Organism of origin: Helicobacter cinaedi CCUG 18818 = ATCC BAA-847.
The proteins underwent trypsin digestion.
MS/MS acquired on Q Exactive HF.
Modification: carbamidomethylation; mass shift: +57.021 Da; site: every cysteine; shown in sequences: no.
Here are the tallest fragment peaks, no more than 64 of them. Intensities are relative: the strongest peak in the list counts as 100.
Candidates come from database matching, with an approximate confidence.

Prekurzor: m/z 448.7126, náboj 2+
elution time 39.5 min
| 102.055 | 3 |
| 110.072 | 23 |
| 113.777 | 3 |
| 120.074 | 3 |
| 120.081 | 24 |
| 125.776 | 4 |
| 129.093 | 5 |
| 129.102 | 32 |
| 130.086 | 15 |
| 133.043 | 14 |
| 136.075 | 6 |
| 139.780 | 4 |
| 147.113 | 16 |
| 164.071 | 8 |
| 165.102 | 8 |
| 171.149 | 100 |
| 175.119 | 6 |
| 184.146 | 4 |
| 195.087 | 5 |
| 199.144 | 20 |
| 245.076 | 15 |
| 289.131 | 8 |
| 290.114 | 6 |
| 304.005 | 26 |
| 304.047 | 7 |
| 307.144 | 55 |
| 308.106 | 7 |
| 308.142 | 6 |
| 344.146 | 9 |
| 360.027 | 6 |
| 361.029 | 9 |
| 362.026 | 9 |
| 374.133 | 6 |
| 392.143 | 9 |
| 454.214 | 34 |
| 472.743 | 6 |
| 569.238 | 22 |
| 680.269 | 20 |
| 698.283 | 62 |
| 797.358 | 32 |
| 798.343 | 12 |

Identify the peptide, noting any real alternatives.
VVEDFCK [0.99]

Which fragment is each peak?
  102.055 Imm-E
  120.081 Imm-F
  129.102 y(1)-H2O
  130.086 y(1)-NH3
  133.043 Imm-C(cam)
  147.113 y(1)
  171.149 a(2)
  199.144 b(2)
  245.076 internal-ED
  289.131 y(2)-H2O
  290.114 y(2)-NH3
  307.144 y(2)
  308.106 internal-FC
  344.146 internal-VED
  374.133 internal-EDF-H2O
  392.143 internal-EDF
  454.214 y(3)
  569.238 y(4)
  680.269 y(5)-H2O
  698.283 y(5)
  797.358 y(6)

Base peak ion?
m/z 171.149: a(2), the first 2 residues (VV), charge 1+, minus CO.

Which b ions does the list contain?
b2.

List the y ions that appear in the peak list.
y1, y2, y3, y4, y5 and y6.